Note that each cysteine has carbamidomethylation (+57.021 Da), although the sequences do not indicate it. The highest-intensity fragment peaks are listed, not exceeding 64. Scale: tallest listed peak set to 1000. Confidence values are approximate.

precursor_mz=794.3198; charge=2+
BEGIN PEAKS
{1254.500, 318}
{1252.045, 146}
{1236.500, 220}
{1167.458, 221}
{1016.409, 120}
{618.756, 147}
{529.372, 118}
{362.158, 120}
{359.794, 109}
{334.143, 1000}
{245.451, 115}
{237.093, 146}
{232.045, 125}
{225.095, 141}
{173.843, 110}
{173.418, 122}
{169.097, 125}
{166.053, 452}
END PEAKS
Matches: {"SHHQTSADSTDSPAM(+15.99)": 0.90}
Modified residues: oxidation on M15
Elemental formula: C61H94N20O28S
Monoisotopic mass: 1586.6267 Da
Mass error: -1.0 ppm
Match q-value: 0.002
From protein: Uncharacterized protein (RvY_00942-1, A0A1D1UEJ7)
Species: Ramazzottius varieornatus
Precursor neutral mass: 1586.625 Da
Order taken from the database: S1-H2, Q4-D11
Fragment annotation: y1 (166.05), internal PA (169.10), b2 (225.10), y2 (237.09), y3 (334.14), b3 (362.16), b12-H2O++ (618.76), b11 (1167.46), b12-H2O (1236.50), b12 (1254.50)

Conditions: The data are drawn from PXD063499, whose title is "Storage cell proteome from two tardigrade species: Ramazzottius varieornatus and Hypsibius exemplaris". The study covers Ramazzottius varieornatus and Hypsibius exemplaris. Conditions of this sample: material: storage cells; treatment: starved 48 h. Protease: trypsin. Instrument: Orbitrap Exploris 480, HCD.